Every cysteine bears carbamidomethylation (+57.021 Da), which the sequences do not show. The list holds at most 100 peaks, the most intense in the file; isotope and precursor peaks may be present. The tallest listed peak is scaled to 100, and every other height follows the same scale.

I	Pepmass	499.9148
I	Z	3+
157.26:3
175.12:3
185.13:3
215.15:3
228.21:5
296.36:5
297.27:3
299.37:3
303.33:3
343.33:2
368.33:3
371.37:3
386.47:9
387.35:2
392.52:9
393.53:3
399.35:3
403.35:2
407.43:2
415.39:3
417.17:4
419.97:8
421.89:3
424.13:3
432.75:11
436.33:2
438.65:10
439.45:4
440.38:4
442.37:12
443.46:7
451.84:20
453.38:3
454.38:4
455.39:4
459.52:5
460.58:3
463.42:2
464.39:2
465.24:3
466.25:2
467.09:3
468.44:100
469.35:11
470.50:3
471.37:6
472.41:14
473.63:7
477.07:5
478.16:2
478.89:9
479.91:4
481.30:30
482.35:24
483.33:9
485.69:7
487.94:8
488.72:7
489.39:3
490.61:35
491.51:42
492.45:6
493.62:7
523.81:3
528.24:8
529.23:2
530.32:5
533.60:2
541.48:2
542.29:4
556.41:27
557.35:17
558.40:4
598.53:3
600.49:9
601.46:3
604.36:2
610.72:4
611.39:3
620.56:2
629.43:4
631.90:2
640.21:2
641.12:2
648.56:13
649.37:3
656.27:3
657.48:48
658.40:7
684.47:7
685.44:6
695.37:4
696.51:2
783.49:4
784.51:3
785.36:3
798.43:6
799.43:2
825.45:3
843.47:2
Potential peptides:
  AINSLPPM(ox)QHMSR | 0.95
Formula: C62H104N20O19S2 | Precursor mass error: -0.2 ppm | Matched intensity: 24% | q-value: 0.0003
Annotation:
- 657.48: y11^2+
- 491.51: y8-H2O^2+
- 481.30: b5-H2O
- 451.84: y7^2+
- 648.56: y11-H2O^2+
- 438.65: y11^3+
- 600.49: y10^2+
- 530.32: y4
- 185.13: b2
- 175.12: y1

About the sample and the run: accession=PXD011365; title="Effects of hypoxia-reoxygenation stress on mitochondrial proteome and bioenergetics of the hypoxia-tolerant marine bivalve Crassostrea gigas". In terms of species, the sample is from Magallana gigas. Proteins were subjected to digestion with trypsin. Low-resolution MS/MS; allow 0.5 m/z on fragment masses.